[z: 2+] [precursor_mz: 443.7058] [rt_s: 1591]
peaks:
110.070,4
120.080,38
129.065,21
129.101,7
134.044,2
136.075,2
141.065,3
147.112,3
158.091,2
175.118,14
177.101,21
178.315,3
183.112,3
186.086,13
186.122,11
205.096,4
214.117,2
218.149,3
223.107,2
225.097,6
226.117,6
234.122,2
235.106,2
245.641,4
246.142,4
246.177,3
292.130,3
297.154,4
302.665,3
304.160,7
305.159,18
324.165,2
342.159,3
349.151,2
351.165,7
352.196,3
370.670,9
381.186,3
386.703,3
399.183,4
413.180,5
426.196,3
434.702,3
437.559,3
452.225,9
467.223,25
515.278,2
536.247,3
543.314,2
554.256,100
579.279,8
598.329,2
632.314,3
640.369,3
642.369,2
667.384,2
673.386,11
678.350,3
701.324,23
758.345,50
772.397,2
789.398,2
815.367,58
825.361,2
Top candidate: AGGFSYER, firm
Modified residues: none
Molecular formula: C39H55N11O13
Precursor error: -1.2 ppm
Bond coverage: 7 of 7
Residues whose order the peaks leave open: none
Matched peaks: 175.118 [y1], 304.160 [y2], 467.223 [y3], 554.256 [y4], 701.324 [y5], 351.165 [y5(2+)], 758.345 [y6], 815.367 [y7], 129.065 [b2], 186.086 [b3], 536.247 [y4-18], 342.159 [y5-18(2+)], 370.670 [y6-18(2+)], 399.183 [y7-18(2+)], 158.091 [a3], 434.702 [prec-18(2+)], 177.101 [internal-GF-28], 205.096 [internal-GF], 235.106 [internal-FS], 292.130 [internal-GFS], 349.151 [internal-GGFS], 120.080 [imm. F], 136.075 [imm. Y]

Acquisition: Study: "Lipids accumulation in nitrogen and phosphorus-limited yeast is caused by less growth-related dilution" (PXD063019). The study's record names Yarrowia lipolytica and Rhodotorula toruloides. Digestion protease: trypsin. Ion dissociation was performed by HCD.